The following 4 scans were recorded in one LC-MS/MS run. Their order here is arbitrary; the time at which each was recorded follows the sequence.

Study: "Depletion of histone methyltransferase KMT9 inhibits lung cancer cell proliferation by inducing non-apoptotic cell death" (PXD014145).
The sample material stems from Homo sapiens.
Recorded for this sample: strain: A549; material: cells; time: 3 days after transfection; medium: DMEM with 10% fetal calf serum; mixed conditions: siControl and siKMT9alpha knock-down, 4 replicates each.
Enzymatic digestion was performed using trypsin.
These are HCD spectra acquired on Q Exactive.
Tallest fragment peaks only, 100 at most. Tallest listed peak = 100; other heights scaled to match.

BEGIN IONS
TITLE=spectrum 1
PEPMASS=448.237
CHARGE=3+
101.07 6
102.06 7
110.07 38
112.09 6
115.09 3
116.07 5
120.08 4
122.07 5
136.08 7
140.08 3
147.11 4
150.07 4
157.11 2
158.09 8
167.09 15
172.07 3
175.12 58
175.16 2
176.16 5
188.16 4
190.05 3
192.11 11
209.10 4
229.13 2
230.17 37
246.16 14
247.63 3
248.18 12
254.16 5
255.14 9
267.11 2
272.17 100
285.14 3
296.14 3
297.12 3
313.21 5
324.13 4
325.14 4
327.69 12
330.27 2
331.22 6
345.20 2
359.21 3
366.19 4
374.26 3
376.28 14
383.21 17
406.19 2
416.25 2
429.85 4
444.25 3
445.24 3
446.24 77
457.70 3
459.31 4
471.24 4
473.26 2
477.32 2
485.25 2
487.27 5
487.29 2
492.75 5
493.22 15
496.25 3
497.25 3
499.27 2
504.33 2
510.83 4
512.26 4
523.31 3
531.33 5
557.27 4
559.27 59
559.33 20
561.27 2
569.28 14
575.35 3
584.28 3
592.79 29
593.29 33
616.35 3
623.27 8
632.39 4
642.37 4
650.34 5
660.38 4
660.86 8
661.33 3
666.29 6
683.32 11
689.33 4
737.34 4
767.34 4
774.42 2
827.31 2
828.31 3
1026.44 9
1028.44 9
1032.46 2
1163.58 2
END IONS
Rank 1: [+229.1629]-TDLTNGEHAR
P(correct): 0.99
Close rivals: -
Ion assignments: y1 = 175.12, y2 = 246.16, y3 = 383.21, y3²⁺ = 192.11, y4 = 512.26, y5 = 569.28, y5²⁺ = 285.14, y6 = 683.32, b1 = 331.22, b2 = 446.24, b3 = 559.33, b4 = 660.38, b5 = 774.42, y1-H2O = 157.11, y1-NH3 = 158.09, y2-NH3 = 229.13, y3-NH3 = 366.19, y4-H2O²⁺ = 247.63, y6-NH3 = 666.29, y7-NH3 = 767.34, b4-H2O = 642.37, a3 = 531.33, internal GEH = 324.13, imm E = 102.06, imm H = 110.07, imm R-NH3 = 112.09, intact tag = 230.17
RT: 14.6 min

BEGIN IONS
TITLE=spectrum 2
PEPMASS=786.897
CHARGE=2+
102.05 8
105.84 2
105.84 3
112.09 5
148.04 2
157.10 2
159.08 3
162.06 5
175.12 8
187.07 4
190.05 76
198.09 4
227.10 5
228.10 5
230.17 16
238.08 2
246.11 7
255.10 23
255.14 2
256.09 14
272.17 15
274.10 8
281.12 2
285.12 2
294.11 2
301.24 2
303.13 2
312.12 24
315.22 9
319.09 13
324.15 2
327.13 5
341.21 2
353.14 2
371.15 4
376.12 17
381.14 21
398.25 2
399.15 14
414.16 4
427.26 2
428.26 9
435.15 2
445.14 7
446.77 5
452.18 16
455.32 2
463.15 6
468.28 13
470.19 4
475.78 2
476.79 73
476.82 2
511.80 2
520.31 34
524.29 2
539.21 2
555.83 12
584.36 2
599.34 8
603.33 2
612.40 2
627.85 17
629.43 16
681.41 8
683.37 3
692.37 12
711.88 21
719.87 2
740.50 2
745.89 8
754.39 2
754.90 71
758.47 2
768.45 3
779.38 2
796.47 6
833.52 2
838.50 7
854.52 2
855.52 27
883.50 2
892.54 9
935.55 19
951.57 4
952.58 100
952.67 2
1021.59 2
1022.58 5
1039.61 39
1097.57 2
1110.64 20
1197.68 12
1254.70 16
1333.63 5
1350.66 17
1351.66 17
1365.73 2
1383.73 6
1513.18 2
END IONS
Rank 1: [+42.0106]-M[+15.9949]EGSASPPEK[+229.1629]PR
P(correct): 0.99
Close rivals: -
Ion assignments: y1 = 175.12, y2 = 272.17, y3 = 629.43, y4 = 758.47, y5 = 855.52, y6 = 952.58, y6²⁺ = 476.79, y7 = 1039.61, y7²⁺ = 520.31, y8 = 1110.64, y8²⁺ = 555.83, y9 = 1197.68, y9²⁺ = 599.34, y10 = 1254.70, y10²⁺ = 627.85, y11 = 1383.73, y11²⁺ = 692.37, b1 = 190.05, b2 = 319.09, b3 = 376.12, b4 = 463.15, y2-NH3 = 255.14, y3-NH3 = 612.40, y5-NH3 = 838.50, y6-NH3 = 935.55, y6-NH3²⁺ = 468.28, y7-H2O = 1021.59, y7-NH3 = 1022.58, y7-NH3²⁺ = 511.80, y11-H2O = 1365.73, y11-H2O²⁺ = 683.37, b2-CH4SO = 255.10, b3-CH4SO = 312.12, b4-CH4SO = 399.15, b4-H2O = 445.14, b5-CH4SO = 470.19, a1 = 162.06, a4 = 435.15, parent-CH4SO²⁺ = 754.90, internal SA = 159.08, internal EG = 187.07, internal PE = 227.10, internal SAS-H2O = 228.10, internal SAS = 246.11, internal EGS-H2O = 256.09, internal EGS = 274.10, internal GSAS = 303.13, internal PPE = 324.15, internal K[+229.1629]P = 455.32, internal PEK[+229.1629] = 584.36, internal PPEK[+229.1629] = 681.41, imm E = 102.05, imm R-NH3 = 112.09, intact tag = 230.17
RT: 21.2 min

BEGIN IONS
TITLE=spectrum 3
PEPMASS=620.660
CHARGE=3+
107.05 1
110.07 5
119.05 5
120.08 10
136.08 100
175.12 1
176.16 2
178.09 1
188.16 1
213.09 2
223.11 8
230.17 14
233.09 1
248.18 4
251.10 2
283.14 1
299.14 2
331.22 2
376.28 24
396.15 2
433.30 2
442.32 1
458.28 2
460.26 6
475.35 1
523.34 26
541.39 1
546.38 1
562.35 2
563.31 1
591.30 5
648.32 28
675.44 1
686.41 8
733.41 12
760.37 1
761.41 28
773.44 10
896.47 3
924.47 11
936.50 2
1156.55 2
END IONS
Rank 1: [+229.1629]-TEMGLYYSYFK[+229.1629]
P(correct): 0.99
Close rivals: -
Ion assignments: y1 = 376.28, y2 = 523.34, y3 = 686.41, y4 = 773.44, y5 = 936.50, b1 = 331.22, b2 = 460.26, b3 = 591.30, b4 = 648.32, b5 = 761.41, b6 = 924.47, b8-H2O = 1156.55, a3 = 563.31, a5 = 733.41, a6 = 896.47, internal YS-CO = 223.11, internal YS-H2O = 233.09, internal YS = 251.10, imm F = 120.08, imm Y = 136.08, intact tag = 230.17
RT: 60.7 min

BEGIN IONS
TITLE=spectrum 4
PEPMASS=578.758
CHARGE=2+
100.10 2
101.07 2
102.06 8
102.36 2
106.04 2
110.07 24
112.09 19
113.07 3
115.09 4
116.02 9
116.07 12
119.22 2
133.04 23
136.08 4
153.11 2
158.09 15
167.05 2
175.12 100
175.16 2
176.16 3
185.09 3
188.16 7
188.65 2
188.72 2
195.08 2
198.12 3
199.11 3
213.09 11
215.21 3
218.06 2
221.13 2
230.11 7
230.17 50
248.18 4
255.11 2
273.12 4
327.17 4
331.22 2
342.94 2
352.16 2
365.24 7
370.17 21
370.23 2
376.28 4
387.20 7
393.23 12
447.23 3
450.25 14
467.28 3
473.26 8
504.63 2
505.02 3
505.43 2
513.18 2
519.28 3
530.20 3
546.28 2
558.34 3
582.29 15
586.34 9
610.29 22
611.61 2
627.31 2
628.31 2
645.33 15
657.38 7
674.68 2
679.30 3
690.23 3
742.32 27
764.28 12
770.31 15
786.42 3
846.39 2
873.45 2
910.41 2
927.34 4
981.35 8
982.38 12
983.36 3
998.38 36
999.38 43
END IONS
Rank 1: [+229.1629]-YGC[+57.0215]C[+57.0215]PDR
P(correct): 0.90
Close rivals: -
Ion assignments: y1 = 175.12, y3 = 387.20, y6 = 764.28, b1 = 393.23, b2 = 450.25, b3 = 610.29, b4 = 770.31, y1-NH3 = 158.09, y2-NH3 = 273.12, y3-NH3 = 370.17, y4-NH3 = 530.20, y5-NH3 = 690.23, a1 = 365.24, a3 = 582.29, a4 = 742.32, imm R-NH3 = 112.09, imm C(cam) = 133.04, imm Y = 136.08, intact tag = 230.17
RT: 15.5 min